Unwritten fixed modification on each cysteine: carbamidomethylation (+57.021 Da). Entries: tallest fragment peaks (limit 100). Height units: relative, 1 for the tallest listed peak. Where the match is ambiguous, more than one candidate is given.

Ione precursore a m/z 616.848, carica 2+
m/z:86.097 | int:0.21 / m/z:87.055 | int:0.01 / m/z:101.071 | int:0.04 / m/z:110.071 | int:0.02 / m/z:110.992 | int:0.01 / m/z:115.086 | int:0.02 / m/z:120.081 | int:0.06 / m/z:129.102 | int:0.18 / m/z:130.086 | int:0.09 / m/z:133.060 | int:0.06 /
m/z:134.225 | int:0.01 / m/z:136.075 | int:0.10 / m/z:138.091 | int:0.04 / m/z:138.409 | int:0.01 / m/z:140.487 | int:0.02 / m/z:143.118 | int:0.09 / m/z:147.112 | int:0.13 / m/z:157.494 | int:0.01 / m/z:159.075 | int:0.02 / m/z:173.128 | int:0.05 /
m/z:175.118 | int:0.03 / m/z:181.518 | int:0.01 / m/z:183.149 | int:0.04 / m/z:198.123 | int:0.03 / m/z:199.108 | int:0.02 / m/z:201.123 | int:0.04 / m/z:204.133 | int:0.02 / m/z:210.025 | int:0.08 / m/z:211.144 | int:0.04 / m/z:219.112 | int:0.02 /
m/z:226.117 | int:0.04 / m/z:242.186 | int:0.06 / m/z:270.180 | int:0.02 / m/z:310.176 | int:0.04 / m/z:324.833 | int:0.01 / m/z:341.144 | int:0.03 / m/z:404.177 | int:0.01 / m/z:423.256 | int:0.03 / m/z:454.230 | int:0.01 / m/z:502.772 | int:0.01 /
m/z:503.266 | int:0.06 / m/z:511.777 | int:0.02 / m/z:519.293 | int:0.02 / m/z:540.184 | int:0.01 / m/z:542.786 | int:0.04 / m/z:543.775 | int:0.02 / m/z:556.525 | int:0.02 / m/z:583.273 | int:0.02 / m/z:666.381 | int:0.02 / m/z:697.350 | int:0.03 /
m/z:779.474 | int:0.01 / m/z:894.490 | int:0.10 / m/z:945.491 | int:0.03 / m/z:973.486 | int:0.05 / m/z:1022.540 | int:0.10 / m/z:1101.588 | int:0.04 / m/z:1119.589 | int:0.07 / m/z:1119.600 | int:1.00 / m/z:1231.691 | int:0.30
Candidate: IPQDLKDLYK (prob. 99%)
Chemical formula: C57H93N13O17; Precursor neutral mass: 1231.681 Da; Residues the ladder does not order: K6-D7
Fragment annotation: imm L/I = 86.097; imm Q = 101.071; y1-18 = 129.102; y1-17 = 130.086; imm Y = 136.075; y1 = 147.112; a2 = 183.149; internal PQ-28 = 198.123; b2 = 211.144; internal PQ = 226.117; internal LK = 242.186; y2 = 310.176; internal PQD = 341.144; y3 = 423.256; b4 = 454.230; y8-18^2 = 502.772; y8-17^2 = 503.266; y8^2 = 511.777; y5 = 666.381; internal PQDLKD = 697.350; y6 = 779.474; y7 = 894.490; y8 = 1022.540; y9-18 = 1101.588; y9 = 1119.600

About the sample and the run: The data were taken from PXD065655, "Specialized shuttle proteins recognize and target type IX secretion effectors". Species: Flavobacterium johnsoniae. The sample: strain: CJ1827 (streptomycin-resistant derivative of ATCC 17061); material: cell lysate; medium: Casitone Yeast Extract (CYE); extract: anti-GFP co-immunoprecipitation after DSSO cross-linking. Peptides were generated by digestion with trypsin. Instrument for these spectra: Q Exactive Plus. These are deconvoluted peaks, so an ion of higher charge, the precursor included, can appear at its 1+ m/z.